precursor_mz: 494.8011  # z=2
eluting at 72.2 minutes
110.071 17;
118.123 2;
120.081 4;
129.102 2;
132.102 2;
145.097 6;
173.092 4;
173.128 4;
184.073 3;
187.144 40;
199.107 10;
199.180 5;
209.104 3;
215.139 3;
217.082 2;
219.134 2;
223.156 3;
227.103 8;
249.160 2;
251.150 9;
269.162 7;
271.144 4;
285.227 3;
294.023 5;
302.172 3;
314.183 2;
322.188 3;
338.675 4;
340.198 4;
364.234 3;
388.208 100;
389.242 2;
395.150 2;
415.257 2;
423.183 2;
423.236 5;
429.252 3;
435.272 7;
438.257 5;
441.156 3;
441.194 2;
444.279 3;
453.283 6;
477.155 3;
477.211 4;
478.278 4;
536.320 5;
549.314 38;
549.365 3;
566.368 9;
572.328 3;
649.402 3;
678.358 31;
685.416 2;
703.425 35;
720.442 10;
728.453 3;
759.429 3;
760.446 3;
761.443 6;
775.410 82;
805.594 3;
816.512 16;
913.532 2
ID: TAIHIIAHL (99%)
Modified residues: none; Mass error: +1.1 ppm; Bond coverage: 8 of 8; From protein: NADPH oxidase 1 (NOX1, Q9Y5S8); Position in protein: 112-120; Taxon: Homo sapiens; Precursor neutral mass: 987.588 Da
Fragment annotation:
mz,ion
110.071,imm(H)
132.102,y1
145.097,a2
173.092,b2
251.150,y2-H2O
269.162,y2
322.188,y3-H2O
340.198,y3
364.234,internal-IHI
423.236,b4
429.252,b8++
435.272,y4-H2O
444.279,y8++
453.283,y4
536.320,b5
566.368,y5
649.402,b6
703.425,y6
720.442,b7
816.512,y7

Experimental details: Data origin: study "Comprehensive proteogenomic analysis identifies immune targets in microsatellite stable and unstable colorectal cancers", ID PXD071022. Organism: Homo sapiens. The sample: material: primary tumor tissue (rectum); clinical group: rectum adenocarcinoma; extract: HLA class I peptides (W6/32 immunoprecipitation). The peptides went into the measurement without being digested by a protease. Instrument for these spectra: Orbitrap Ascend.